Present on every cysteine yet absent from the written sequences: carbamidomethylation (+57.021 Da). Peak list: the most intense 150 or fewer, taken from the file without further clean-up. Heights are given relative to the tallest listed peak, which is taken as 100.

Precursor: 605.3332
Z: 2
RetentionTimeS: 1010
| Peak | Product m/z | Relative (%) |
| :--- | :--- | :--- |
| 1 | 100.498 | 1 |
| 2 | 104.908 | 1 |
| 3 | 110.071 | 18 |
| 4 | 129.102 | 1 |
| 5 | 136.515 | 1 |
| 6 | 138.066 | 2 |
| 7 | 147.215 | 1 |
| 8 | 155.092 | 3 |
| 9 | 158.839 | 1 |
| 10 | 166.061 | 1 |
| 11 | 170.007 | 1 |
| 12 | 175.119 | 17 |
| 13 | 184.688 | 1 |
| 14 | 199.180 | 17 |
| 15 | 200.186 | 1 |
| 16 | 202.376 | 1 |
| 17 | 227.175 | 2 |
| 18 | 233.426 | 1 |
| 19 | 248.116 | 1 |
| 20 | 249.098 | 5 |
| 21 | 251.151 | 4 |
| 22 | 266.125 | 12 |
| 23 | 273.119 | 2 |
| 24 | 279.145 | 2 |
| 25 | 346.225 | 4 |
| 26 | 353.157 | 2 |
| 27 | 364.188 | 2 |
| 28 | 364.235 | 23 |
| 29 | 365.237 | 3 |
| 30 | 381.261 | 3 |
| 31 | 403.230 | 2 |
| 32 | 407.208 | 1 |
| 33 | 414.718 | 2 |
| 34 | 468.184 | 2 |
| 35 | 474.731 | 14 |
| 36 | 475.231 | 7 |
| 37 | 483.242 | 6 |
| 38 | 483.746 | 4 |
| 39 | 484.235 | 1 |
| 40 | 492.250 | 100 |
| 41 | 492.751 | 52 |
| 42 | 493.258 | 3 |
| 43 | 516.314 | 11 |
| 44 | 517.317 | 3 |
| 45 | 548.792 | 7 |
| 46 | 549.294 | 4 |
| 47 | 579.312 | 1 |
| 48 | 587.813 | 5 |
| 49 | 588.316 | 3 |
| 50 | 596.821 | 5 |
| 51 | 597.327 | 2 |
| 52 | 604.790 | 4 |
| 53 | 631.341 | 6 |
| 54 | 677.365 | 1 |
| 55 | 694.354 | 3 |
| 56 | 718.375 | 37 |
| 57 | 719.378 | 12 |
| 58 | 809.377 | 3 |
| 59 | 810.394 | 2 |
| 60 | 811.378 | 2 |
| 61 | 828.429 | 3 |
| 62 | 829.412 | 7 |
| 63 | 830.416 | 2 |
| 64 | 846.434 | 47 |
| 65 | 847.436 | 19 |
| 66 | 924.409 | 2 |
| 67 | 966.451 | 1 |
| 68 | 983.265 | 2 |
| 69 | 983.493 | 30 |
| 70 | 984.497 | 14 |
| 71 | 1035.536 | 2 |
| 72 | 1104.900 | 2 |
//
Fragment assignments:
  175.119 y1 +R
  403.230 y3 +ID
  516.314 y4 +I
  631.341 y5 +D
  718.375 y6 +S
  846.434 y7 +Q
  983.493 y8 +H
  492.250 y8++
  548.792 y9++ +I
  227.175 b2 +LI
  364.235 b3 +H
  694.354 b6 +QSD
  273.119 y2-NH3
  828.429 y7-H2O
  829.412 y7-NH3
  414.718 y7-H2O++
  483.242 y8-H2O++
  346.225 b3-H2O
  199.180 a2
  596.821 prec-NH3++
  251.151 int IH
  266.125 int HQ
  353.157 int HQS
  468.184 int HQSD
  110.071 imm. H
  200.186 a2 M+1
  365.237 b3 M+1
  483.746 y8-H2O++ M+1
  492.751 y8++ M+1
  517.317 y4 M+1
  549.294 y9++ M+1
  597.327 prec-NH3++ M+1
  719.378 y6 M+1
  830.416 y7-NH3 M+1
  847.436 y7 M+1
  984.497 y8 M+1
Call: LIHQSDIIDR
Certainty: 99%
Runners-up: n/a
Cleavages seen: 8 of 9 | Source protein: Cytosolic carboxypeptidase 1 (AGTPBP1, Q9UPW5) | Precursor neutral mass: 1208.652 Da | Order not shown by the fragments: I8-D9

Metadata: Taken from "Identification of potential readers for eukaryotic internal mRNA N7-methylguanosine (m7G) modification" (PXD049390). This one is from Homo sapiens. Experimental condition: strain: HepG2; material: cell lysate; extract: biotinylated RNA probe streptavidin pull-down; fraction: gel band 02. The enzyme used for digestion was trypsin. Spectra were acquired on Orbitrap Fusion Lumos.